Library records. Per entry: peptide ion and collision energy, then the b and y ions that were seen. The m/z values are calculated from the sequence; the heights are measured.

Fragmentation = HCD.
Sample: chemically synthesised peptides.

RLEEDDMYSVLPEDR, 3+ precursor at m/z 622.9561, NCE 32
175.119 22 y1
258.624 16 y4 2+
290.146 17 y2
315.166 2 y5 2+
399.235 2 b3
419.188 2 y3
516.241 100 y4
528.278 2 b4
570.237 1 b9 2+
629.325 43 y5
643.305 8 b5
728.394 19 y6
758.332 61 b6
815.426 34 y7
889.372 50 b7
978.489 9 y8
1052.435 10 b8
1139.467 12 b9
1238.536 9 b10

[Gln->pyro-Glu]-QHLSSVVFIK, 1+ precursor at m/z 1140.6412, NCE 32
147.113 4 y1
249.098 15 b2
260.197 3 y2
362.182 28 b3
407.265 12 y3
449.214 38 b4
506.334 39 y4
536.246 35 b5
605.402 7 y5
635.315 48 b6
692.434 7 y6
734.383 100 b7
779.466 5 y7
881.452 43 b8
892.550 4 y8
994.536 9 b9

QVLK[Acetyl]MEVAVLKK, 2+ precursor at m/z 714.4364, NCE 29
147.113 21 y1
228.134 37 b2
275.208 29 y2
341.218 26 b3
388.292 23 y3
487.360 12 y4
511.324 10 b4
544.331 26 y9 2+
558.397 21 y5
600.873 54 y10 2+
641.384 2 b11 2+
650.407 7 y11 2+
657.466 17 y6
771.407 4 b6
786.508 40 y7
870.475 3 b7
917.549 100 y8
941.512 7 b8
1040.581 3 b9
1087.654 48 y9
1200.738 75 y10

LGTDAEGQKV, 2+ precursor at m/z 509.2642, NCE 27
118.086 7 y1
171.113 31 b2
246.181 22 y2
272.160 11 b3
387.187 9 b4
424.211 13 y8 2+
431.261 25 y4
450.725 6 b9 2+
560.304 21 y5
587.267 6 b6
631.341 35 y6
746.368 39 y7
772.347 6 b8
847.416 45 y8
900.442 5 b9
904.437 100 y9

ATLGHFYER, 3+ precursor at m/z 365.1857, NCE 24
173.092 23 b2
175.119 14 y1
304.162 5 y2
307.650 1 y4 2+
376.180 97 y5 2+
404.690 97 y6 2+
461.233 100 y7 2+
467.225 33 y3
511.756 49 y8 2+
614.293 80 y4
751.352 10 y5
808.374 39 y6

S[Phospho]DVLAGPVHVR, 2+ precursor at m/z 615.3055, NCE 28
175.119 17 y1
274.187 6 y2
283.033 5 b2
332.698 12 y6 2+
368.217 11 y7 2+
382.101 51 b3
411.246 7 y3
424.759 24 y8 2+
474.293 7 y9 2+
495.185 8 b4
607.367 31 y5
664.389 100 y6
735.426 98 y7
848.510 62 y8

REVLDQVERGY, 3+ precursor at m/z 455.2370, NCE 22
182.081 19 y1
239.103 2 y2
249.655 4 b4 2+
286.151 3 b2
307.169 9 b5 2+
312.161 10 y5 2+
371.198 8 b6 2+
376.190 5 y6 2+
385.219 43 b3
395.204 8 y3
433.704 2 y7 2+
498.303 42 b4
524.246 100 y4
563.304 2 b9 2+
591.815 5 b10 2+
613.330 42 b5
623.315 53 y5
741.389 56 b6
751.373 9 y6
840.457 2 b7
866.400 5 y7

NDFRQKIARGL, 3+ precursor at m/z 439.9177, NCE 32
230.077 5 b2
345.224 6 y3
416.262 95 y4
451.746 4 b7 2+
471.304 14 y8 2+
529.346 72 y5
533.247 6 b4
544.838 100 y9 2+
602.352 63 y10 2+
657.441 11 y6
661.305 5 b5
785.499 6 y7
789.400 4 b6